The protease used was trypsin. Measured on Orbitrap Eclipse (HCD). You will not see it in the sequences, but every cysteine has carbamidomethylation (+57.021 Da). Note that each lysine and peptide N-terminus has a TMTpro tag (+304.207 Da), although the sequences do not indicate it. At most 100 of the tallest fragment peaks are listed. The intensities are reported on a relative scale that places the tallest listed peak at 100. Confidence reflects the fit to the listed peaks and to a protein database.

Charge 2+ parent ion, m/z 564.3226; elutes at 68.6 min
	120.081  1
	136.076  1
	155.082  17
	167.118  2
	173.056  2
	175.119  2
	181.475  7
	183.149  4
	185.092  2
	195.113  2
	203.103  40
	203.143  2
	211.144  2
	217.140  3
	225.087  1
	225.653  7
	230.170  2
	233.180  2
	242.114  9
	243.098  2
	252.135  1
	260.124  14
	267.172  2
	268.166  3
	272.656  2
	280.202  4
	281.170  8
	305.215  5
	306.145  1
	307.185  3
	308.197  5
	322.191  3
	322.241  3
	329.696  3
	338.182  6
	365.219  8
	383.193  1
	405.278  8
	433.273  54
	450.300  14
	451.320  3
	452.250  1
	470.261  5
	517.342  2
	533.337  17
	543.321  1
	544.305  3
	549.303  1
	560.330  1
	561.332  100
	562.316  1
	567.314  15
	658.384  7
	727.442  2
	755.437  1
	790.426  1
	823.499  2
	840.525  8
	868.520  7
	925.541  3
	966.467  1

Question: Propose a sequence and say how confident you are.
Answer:
#1 QQPPLGPS [very strong, 99%]

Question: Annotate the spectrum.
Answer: int. GP = 155.082, int. PP-CO = 167.118, int. PL-CO = 183.149, y2-H2O = 185.092, int. PP = 195.113, y2 = 203.103, int. PL = 211.144, y3-H2O = 242.114, y3 = 260.124, int. PLG = 268.166, intact tag = 305.215, int. PPL = 308.197, int. PPLG = 365.219, a1 = 405.278, b1 = 433.273, y5-H2O = 452.250, y5 = 470.261, a2 = 533.337, b2-H2O = 543.321, b2-NH3 = 544.305, y6-H2O = 549.303, b2 = 561.332, y6 = 567.314, b3 = 658.384, a4 = 727.442, b4 = 755.437, a5 = 840.525, b5 = 868.520, b6 = 925.541

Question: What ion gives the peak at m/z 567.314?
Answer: That's y6 at m/z 567.314, in other words the last 6 residues (PPLGPS), charge 1+.

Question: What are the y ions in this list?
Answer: y2, y3, y5 and y6.